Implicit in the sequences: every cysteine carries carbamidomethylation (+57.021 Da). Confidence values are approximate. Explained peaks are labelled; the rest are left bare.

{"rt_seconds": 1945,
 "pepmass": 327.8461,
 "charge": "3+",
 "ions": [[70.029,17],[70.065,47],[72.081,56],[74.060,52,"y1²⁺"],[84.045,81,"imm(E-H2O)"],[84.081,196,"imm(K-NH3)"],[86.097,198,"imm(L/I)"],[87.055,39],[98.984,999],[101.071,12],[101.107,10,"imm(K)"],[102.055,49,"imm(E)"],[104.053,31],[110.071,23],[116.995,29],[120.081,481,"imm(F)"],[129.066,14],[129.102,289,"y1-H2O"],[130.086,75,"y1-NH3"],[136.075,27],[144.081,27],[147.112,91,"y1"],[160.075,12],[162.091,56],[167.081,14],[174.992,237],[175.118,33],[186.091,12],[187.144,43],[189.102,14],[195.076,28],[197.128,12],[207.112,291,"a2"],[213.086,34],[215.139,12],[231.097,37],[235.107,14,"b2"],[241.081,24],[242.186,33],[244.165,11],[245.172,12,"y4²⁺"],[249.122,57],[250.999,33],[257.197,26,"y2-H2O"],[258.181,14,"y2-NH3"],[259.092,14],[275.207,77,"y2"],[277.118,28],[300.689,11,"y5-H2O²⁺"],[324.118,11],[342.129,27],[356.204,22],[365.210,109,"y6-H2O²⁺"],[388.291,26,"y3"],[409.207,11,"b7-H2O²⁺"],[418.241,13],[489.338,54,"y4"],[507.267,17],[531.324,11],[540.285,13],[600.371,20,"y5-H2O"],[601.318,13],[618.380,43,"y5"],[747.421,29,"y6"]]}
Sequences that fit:
1) SFEETLKK, firm
Modifications: none
Molecular formula: C44H72N10O15
Mass error: -1.4 ppm
Explained intensity: 51%
Bond coverage: 6 of 7
Protein match: 5MP1/2-like HEAT domain-containing protein (MEDL_25034, A0A8S3RS40)
Residues: 131-138
Protein's organism: Mytilus edulis
Measured neutral mass: 980.516 Da
Order not shown by the fragments: S1-F2

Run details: This sample is of Mytilus edulis origin. Cleavage enzyme: trypsin. The measurements were made on Q Exactive.